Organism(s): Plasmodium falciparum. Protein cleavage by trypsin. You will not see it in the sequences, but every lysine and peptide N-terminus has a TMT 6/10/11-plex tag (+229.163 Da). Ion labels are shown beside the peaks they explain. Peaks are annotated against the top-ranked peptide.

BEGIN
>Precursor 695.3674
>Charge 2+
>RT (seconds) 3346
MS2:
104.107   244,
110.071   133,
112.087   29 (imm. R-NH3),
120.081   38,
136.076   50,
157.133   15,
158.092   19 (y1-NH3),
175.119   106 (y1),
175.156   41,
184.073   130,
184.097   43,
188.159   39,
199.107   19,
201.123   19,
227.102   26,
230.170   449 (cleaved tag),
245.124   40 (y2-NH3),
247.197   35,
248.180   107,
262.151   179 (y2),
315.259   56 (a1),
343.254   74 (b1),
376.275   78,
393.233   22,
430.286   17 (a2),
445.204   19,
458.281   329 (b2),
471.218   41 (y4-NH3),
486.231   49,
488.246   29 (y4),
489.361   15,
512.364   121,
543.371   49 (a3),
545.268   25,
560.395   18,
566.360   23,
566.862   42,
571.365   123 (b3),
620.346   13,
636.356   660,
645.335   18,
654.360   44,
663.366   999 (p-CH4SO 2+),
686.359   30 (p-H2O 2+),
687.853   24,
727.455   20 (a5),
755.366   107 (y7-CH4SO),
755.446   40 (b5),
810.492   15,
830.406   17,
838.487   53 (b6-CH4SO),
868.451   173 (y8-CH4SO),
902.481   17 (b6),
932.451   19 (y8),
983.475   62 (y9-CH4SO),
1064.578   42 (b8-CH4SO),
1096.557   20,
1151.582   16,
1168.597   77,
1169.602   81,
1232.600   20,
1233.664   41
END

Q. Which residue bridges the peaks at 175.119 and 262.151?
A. With a residue mass of 87.032, serine (S) matches the gap of 87.032.

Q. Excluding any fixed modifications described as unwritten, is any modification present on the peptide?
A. Yes. To be listed: oxidation on M6.

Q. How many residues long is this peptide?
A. Length: 10 residues.

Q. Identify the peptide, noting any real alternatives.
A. {"LDIPSM[Oxidation]PESR": "99%"}

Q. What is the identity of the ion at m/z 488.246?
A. Assignment for m/z 488.246: y4, i.e. the last 4 residues (PESR), charge 1+.

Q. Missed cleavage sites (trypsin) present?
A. None.

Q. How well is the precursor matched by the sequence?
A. The theoretical value, m/z 695.3659, yields a relative error of +2.2 ppm.

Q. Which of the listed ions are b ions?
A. b1, b2, b3, b5 and b6.